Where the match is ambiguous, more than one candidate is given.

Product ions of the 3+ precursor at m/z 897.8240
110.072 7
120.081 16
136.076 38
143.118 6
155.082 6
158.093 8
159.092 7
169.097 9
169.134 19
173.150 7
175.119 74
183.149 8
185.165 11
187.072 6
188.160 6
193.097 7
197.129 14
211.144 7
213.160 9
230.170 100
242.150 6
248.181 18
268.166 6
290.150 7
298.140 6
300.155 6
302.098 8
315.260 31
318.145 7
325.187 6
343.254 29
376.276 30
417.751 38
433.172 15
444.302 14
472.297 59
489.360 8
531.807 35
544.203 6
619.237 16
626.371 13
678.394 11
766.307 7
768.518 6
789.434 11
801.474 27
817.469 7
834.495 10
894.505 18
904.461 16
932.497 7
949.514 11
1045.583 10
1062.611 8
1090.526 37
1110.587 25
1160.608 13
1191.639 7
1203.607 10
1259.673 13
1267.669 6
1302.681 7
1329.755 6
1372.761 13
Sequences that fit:
1. [TMT6plex]-IEPGYDADLVLVDLDRYQLVR, 0.99
PTMs: a TMT 6/10/11-plex tag on the N-terminus; Molecular formula: C119[13C]4H196N29[15N]O37; Matched intensity: 77%; Bonds covered: 13 of 20; Precursor neutral mass: 2690.450 Da; Residues the ladder does not order: P3-G4, A7-D8, L11-D13, Y17-V20
Explained peaks:
- 230.170: tag ion
- 175.119: y1
- 472.297: b2
- 417.751: y6 2+
- 136.076: immonium Y
- 1090.526: b8
- 531.807: y8 2+
- 315.260: a1
- 343.254: b1
- 801.474: y13 2+
- 1110.587: y19 2+
- 894.505: y15 2+
- 619.237: internal-PGYDAD
- 904.461: b6
- 433.172: internal-PGYD
- 444.302: a2
- 1259.673: y10-NH3
- 626.371: b4
- 1160.608: y9-NH3
- 1372.761: y11-NH3
- 789.434: b5
- 678.394: y5
- 185.165: internal-LV-CO
- 949.514: y7
- 1203.607: b9
- 834.495: y6
- 1045.583: y8-NH3
- 213.160: internal-LV
- 302.098: internal-DAD
- 158.093: y1-NH3
- 1062.611: y8
- 817.469: y6-NH3
- 932.497: y7-NH3
- 318.145: internal-PGY
- 1302.681: b10
- 242.150: internal-QL
- 300.155: internal-ADL
- 155.082: internal-PG
- 187.072: internal-DA

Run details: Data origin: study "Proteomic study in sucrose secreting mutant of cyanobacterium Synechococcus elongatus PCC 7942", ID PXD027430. Sample origin: Synechococcus elongatus PCC 7942 = FACHB-805. The sample: strain: PCC 7942. Protein digestion was performed with trypsin. The instrument in this experiment was Q Exactive HF.